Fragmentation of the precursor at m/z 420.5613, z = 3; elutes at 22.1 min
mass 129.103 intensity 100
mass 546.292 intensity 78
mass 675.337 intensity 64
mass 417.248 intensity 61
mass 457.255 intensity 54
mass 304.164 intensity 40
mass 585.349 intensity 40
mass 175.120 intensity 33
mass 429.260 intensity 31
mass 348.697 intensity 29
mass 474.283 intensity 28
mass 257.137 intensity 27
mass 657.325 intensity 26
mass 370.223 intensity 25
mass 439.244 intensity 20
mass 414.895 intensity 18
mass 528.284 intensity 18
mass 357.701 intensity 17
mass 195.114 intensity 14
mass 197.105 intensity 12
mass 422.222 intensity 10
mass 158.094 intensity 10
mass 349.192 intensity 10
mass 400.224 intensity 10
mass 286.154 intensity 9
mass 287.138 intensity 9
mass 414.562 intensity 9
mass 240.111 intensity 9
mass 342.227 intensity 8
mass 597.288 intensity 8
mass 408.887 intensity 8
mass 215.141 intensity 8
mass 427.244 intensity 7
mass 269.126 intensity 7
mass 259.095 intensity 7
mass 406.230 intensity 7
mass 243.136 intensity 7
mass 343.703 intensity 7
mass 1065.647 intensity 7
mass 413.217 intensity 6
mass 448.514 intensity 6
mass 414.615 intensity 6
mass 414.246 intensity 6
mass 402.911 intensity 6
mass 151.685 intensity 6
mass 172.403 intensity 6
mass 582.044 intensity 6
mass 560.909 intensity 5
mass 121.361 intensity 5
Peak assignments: 175.120 y1 +R; 304.164 y2 +E; 417.248 y3 +I; 546.292 y4 +E; 675.337 y5 +E; 257.137 b2 +[Carbamyl]-GR; 370.223 b3 +L; 457.255 b4 +S; 585.349 b5 +K; 357.701 b6(2+) +E; 422.222 b7(2+) +E; 158.094 y1-NH3; 286.154 y2-H2O; 287.138 y2-NH3; 400.224 y3-NH3; 528.284 y4-H2O; 657.325 y5-H2O; 240.111 b2-NH3; 439.244 b4-H2O; 348.697 b6-H2O(2+); 349.192 b6-NH3(2+); 413.217 b7-H2O(2+); 342.227 a3; 429.260 a4; 414.562 p-H2O(3+); 215.141 int EI-CO; 243.136 int EI; 259.095 int EE
Proposed peptide: [Carbamyl]-GRLSKEEIER
Match confidence: 90%
Formula: C51H90N18O19
Error: -0.7 ppm
Cleavages seen: 8 of 9
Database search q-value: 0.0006
Neutral mass: 1258.662 Da

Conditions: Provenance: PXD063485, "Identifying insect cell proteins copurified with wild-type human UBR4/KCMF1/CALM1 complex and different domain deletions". Sample source (organism): Trichoplusia ni. Sample details: strain: High Five cells; material: purified recombinant human UBR4/KCMF1/CALM1 complex with copurified insect proteins; extract: HisTrap affinity and size-exclusion purification. The enzyme used for digestion was trypsin. The instrument in this experiment was Orbitrap Exploris 480; ions were fragmented by HCD.